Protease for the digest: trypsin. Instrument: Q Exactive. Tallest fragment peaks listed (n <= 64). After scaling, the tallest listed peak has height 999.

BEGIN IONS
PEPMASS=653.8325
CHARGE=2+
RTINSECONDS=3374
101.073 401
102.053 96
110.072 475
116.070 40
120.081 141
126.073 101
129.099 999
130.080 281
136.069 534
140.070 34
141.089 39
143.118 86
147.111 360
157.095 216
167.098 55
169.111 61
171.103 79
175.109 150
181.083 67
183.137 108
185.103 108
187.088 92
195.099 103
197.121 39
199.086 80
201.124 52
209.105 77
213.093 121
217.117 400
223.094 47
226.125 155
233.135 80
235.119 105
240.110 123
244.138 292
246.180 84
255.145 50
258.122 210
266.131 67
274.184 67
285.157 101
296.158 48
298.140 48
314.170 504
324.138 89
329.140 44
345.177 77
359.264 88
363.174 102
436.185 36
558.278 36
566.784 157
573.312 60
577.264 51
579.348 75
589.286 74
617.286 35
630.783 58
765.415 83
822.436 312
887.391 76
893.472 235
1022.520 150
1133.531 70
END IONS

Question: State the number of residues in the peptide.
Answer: It contains 13 residues.

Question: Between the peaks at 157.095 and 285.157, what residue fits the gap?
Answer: Measured gap 128.062 versus residue mass 128.059: a match to glutamine (Q).

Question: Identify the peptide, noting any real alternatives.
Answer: GVQEAGGEGYLVK
How sure: secure

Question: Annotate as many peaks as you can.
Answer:
ion	m/z
imm E	102.053
y1	147.111
b2	157.095
y2	246.180
b3	285.157
y3	359.264
y11-H2O 2+	566.784
y5	579.348
y7	765.415
y8	822.436
y9	893.472
y10	1022.520
y11-NH3	1133.531

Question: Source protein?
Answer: Chemotaxis protein CheV (BG735_04780, A0A5T0PYH8), residues 283 to 295 (other genes whose proteins hold it: 16).